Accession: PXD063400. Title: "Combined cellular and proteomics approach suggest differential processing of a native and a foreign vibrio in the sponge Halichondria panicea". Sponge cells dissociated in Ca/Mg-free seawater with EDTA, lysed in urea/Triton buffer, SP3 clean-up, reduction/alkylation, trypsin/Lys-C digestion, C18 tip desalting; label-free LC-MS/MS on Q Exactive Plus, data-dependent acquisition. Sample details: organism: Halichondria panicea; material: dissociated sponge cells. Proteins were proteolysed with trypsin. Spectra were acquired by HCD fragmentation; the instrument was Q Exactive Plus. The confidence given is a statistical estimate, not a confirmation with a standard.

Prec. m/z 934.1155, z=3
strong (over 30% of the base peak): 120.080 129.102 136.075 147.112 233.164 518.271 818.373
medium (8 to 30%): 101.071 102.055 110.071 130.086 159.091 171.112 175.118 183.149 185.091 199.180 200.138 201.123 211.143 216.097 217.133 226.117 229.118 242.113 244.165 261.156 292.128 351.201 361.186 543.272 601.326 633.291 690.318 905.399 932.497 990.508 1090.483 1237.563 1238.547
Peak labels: y1 +K 147.11; y4 +NWA 518.27; y5 +N[Deamidated] 633.29; y6 +G 690.32; y8 +GA 818.37; y9 +S 905.40; y11 +GQ 1090.48; y12 +F 1237.56; b3 +SGP 242.11; b9 990.51; y1-H2O 129.10; y1-NH3 130.09; y2-H2O 200.14; y2-NH3 201.12; int QS 216.10; int LF-CO 233.16; int LF 261.16; int NFV 361.19; imm. Q 101.07; imm. F 120.08; imm. W 159.09
Ranking:
* SGPFGQLFRPDNFVFGQSGAGN[Deamidated]NWAK via the M+1 peak | fair, 70%
* SGPFGQIFRPDN[Deamidated]FVFGQSGAGN[Deamidated]NWAK | speculative, 15%
Measured neutral mass: 2799.325 Da (M+1 peak)